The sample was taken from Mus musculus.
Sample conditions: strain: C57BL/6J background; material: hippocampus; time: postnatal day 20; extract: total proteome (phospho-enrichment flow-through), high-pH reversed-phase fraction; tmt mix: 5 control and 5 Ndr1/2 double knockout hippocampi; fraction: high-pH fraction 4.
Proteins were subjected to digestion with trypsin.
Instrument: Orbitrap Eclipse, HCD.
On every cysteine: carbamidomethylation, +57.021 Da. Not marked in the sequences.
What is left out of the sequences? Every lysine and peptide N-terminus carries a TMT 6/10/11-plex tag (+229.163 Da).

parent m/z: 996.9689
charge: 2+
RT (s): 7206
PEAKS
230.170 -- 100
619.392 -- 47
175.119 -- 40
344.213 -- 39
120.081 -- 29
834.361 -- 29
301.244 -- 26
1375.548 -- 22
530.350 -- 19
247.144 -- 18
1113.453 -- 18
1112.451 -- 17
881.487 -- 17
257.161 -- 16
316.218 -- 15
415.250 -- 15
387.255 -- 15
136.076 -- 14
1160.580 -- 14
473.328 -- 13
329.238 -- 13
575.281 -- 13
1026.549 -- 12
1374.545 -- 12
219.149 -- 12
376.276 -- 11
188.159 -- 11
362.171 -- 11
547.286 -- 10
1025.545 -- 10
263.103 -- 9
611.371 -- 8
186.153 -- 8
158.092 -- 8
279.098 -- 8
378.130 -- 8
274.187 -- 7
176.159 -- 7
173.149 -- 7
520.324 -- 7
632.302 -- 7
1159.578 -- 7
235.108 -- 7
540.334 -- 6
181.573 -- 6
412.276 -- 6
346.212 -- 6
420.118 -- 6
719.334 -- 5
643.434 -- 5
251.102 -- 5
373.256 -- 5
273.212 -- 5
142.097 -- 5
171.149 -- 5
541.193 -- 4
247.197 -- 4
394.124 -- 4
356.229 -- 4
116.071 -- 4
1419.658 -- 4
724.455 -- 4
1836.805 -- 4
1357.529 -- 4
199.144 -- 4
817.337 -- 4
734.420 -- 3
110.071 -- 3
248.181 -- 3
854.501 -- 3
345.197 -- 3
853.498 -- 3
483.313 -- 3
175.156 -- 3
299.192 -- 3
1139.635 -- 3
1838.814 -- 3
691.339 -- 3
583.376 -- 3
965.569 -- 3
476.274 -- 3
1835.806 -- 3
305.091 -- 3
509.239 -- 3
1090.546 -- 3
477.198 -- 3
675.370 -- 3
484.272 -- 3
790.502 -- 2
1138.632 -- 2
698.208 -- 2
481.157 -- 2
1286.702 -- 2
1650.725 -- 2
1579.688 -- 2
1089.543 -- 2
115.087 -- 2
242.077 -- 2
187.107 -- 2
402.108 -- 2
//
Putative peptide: NACGSDYDFDVFVVR (prob. 99%)
Modified residues: only the fixed ones
Calculated monoisotopic mass: 1991.9250 Da
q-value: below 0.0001
From protein: NADH dehydrogenase [ubiquinone] flavoprotein 1, mitochondrial (Ndufv1, Q91YT0)
Protein positions: 185-199
Order not fixed by the main ion series: Y7-D8
Peak labels: 175.119 is y1, 274.187 is y2, 373.256 is y3, 520.324 is y4, 619.392 is y5, 734.420 is y6, 881.487 is y7, 1159.578 is y9, 344.213 is b1, 415.250 is b2, 575.281 is b3, 632.302 is b4, 719.334 is b5, 834.361 is b6, 1112.451 is b8, 1374.545 is b10, 158.092 is y1-NH3, 257.161 is y2-NH3, 356.229 is y3-NH3, 817.337 is b6-NH3, 1357.529 is b10-NH3, 316.218 is a1, 387.255 is a2, 547.286 is a3, 691.339 is a5, 171.149 is int. VV-CO, 199.144 is int. VV, 219.149 is int. VF-CO, 235.108 is int. DF-CO, 247.144 is int. VF, 251.102 is int. DY-CO, 263.103 is int. DF, 279.098 is int. DY, 305.091 is int. CGS, 346.212 is int. VFV, 362.171 is int. FDV, 378.130 is int. DFD, 394.124 is int. DYD, 420.118 is int. CGSD, 477.198 is int. DFDV, 481.157 is int. SDYD, 509.239 is int. FDVF, 541.193 is int. DYDF, 120.081 is F immonium, 136.076 is Y immonium, 230.170 is intact tag, 1113.453 is b8 isotope